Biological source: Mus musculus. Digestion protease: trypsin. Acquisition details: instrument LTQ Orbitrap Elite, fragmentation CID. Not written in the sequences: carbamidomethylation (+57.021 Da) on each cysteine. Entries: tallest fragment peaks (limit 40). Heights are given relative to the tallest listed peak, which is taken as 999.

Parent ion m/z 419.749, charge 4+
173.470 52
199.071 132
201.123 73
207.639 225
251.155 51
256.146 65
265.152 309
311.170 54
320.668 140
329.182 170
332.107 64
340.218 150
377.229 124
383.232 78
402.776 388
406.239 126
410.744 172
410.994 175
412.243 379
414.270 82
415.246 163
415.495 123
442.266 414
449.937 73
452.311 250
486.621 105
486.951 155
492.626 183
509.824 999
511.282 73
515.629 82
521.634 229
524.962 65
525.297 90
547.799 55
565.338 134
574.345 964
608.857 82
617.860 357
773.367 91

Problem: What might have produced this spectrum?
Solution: LSQISEDVIRLFKK
P(correct): 99%

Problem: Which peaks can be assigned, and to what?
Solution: y8^2+ (509.824), y9^2+ (574.345), b4 (442.266), y6^2+ (402.776), y10^3+ (412.243), y10^2+ (617.860), y7^2+ (452.311), y13^3+ (521.634), y12^3+ (492.626), b3 (329.182), precursor-18^4+ (415.246), y8^3+ (340.218), y9-18^2+ (565.338), precursor-17^4+ (415.495), b7 (773.367), y10-18^2+ (608.857), a4 (414.270), y9^3+ (383.232), b5-18 (511.282), b2 (201.123), y11^3+ (449.937), int SED (332.107), b3-18 (311.170)

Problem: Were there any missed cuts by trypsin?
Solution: missed=2; after R10 and K13.

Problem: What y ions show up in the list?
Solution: y6, y7, y8, y9, y10, y11, y12 and y13.